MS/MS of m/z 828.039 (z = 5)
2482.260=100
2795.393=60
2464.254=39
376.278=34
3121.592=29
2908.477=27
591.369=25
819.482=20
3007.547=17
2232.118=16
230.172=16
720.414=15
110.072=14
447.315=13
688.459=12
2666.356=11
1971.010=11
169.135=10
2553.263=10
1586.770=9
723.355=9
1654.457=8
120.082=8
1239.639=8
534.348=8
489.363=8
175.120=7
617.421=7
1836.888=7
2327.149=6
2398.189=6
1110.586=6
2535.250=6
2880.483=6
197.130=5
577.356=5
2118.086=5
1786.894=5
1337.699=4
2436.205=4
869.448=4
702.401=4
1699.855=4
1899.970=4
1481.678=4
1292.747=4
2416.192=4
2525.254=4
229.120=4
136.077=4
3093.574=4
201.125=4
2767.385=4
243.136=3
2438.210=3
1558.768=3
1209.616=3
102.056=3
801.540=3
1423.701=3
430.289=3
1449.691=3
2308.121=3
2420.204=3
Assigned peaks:
- y_1+ +K(tmt), 376.278
- y_2+ +A, 447.315
- y_3+ +S, 534.348
- y_4+ +G, 591.369
- y_5+ +E, 720.414
- y_6+ +V, 819.482
- b_5+, 723.355
- b_14+, 1586.770
- b_15+ +L, 1699.855
- b_16+ +S, 1786.894
- b_17+ +L, 1899.970
- b_18+ +A, 1971.010
- b_19+ +F, 2118.086
- b_20+ +N, 2232.118
- b_22+ +PS, 2416.192
- b_23+ +H, 2553.263
- b_24+ +L, 2666.356
- b_25+ +E, 2795.393
- b_26+ +I, 2908.477
- b_27+ +V, 3007.547
- b_28+ +N, 3121.592
- y_2-NH3+, 430.289
- y_5-H2O+, 702.401
- b_22-H2O+, 2398.189
- b_23-H2O+, 2535.250
- a_14+, 1558.768
- a_25+, 2767.385
- a_26+, 2880.483
- int. PV-CO, 169.135
- int. PV, 197.130
- int. LS, 201.125
- int. VE, 229.120
- int. LE, 243.136
- E immonium, 102.056
- H immonium, 110.072
- F immonium, 120.082
- cleaved tag, 230.172
Peptide matches:
- (tmt)-GFSSDVSTEGGPVHLSLAFNPSHLEIVNPVVEGSAK(tmt) (confident)
Explained intensity: 62%; Backbone bonds with an ion: 21 of 35; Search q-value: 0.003; Protein: 2-oxoglutarate dehydrogenase E1 component (odhA, Q59106); Position in protein: 304-339; Taxon: Cupriavidus necator

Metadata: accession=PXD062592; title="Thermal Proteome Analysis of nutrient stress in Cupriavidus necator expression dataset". The sample material stems from Cupriavidus necator H16. Recorded for this sample: strain: H16; material: cells. Protease for the digest: trypsin. Instrument for these spectra: Q Exactive. The peak lists were processed by MaxQuant, which moves fragments of known charge to their 1+ m/z.